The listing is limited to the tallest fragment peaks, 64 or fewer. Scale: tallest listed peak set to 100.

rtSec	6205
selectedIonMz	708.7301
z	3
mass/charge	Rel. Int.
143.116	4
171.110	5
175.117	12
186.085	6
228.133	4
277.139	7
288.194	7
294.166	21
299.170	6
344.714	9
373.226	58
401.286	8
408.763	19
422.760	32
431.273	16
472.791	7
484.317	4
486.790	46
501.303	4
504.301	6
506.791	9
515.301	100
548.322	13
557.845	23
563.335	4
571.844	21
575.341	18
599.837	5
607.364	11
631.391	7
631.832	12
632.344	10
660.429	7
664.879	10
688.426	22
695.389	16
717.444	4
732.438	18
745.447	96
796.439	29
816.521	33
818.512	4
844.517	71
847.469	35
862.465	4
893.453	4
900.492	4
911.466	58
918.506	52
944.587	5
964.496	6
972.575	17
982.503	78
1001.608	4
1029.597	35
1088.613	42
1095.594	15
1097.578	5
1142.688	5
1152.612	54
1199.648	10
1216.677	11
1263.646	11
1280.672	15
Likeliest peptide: HRPIALGVQGLADTFM[Oxidation]LLR (very strong, 99%)
Share of listed intensity explained: 89%
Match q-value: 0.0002
Measured neutral mass: 2123.168 Da
Order taken from the database: H1-R2, P3-I4
Annotation: 515.301 is b10++; 745.447 is b7+; 982.503 is y8+; 844.517 is b8+; 373.226 is b7++; 911.466 is y7+; 1152.612 is y10+; 918.506 is y8-CH4SO+; 486.790 is b9++; 1088.613 is y10-CH4SO+; 847.469 is y7-CH4SO+; 1029.597 is b10+; 816.521 is a8+; 422.760 is b8++; 796.439 is y6+; 688.426 is b6+; 571.844 is b11++; 294.166 is b2+; 575.341 is b5+; 732.438 is y6-CH4SO+; 972.575 is b9+; 695.389 is y5+; 1280.672 is y11+; 1095.594 is y9+; 548.322 is y4+; 175.117 is y1+; 631.832 is y11-H2O++; 607.364 is b12++; 1263.646 is y11-NH3+; 1216.677 is y11-CH4SO+; 664.879 is b13++; 344.714 is b6++; 506.791 is b10-NH3++; 401.286 is y3+; 631.391 is y5-CH4SO+; 660.429 is a6+; 277.139 is b2-NH3+; 299.170 is int QGL; 504.301 is b4+; 964.496 is y8-H2O+; 1142.688 is b11+; 893.453 is y7-H2O+; 862.465 is b16++; 1001.608 is a10+; 228.133 is int VQ; 563.335 is b11-NH3++

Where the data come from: Yeast (Saccharomyces cerevisiae) strains expressing HA-tagged Tom40 or a Tom40-18 variant were compared with a pdr5-deletion strain carrying the empty p426-ADH vector, four replicates each. The design likely probes proteins associated with the mitochondrial outer membrane translocase Tom40. Sample details: organism: Saccharomyces cerevisiae. enzyme=trypsin. How were the ions fragmented? By HCD.